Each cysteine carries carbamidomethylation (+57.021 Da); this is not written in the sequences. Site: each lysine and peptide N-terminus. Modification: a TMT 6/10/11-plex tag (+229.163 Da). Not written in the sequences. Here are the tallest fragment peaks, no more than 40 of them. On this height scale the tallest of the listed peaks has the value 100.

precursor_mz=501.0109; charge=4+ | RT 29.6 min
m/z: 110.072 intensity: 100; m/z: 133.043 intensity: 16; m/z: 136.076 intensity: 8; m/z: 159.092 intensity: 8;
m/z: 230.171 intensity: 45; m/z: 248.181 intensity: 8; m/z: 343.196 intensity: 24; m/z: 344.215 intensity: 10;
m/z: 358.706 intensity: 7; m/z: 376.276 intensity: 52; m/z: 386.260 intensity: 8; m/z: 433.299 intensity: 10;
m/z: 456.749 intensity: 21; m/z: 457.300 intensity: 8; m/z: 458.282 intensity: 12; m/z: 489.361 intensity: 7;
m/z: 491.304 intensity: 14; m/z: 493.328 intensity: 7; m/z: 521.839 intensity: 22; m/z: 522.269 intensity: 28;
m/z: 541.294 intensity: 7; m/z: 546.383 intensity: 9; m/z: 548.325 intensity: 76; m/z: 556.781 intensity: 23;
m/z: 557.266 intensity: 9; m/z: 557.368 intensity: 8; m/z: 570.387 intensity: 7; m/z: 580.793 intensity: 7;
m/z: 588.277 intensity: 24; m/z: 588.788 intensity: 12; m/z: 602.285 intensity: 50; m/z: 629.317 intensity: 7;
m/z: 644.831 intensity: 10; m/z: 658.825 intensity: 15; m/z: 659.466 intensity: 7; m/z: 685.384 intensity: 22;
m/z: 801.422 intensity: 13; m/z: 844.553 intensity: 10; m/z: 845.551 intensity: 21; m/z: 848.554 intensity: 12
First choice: RDGWPAMCIHGDK
Confidence: 99%
PTMs: only the fixed ones | Formula: C81[13C]8H139N23[15N]2O23S2 | Theoretical neutral mass: 2000.0126 Da | Bond coverage: 9 of 12 | Species: Rattus norvegicus | Neutral mass: 2000.014 Da
Ions assigned: imm H (110.07), y3 (548.33), y1 (376.28), b8++ (602.29), intact tag (230.17), b7++ (522.27), y4++ (343.20), y4 (685.38), b6++ (456.75), imm C(cam) (133.04), b9++ (658.83), y2 (491.30), imm W (159.09), y9++ (629.32), b3-NH3 (541.29), y8++ (580.79)

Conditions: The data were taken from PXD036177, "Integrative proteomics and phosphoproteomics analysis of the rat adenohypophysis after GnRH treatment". The sample under study is from Rattus norvegicus. The sample: material: adenohypophysis; multiplexed conditions: negative control and GnRH (gonadorelin) treated. Digest: trypsin. Precursors were fragmented using HCD; instrument: Q Exactive HF.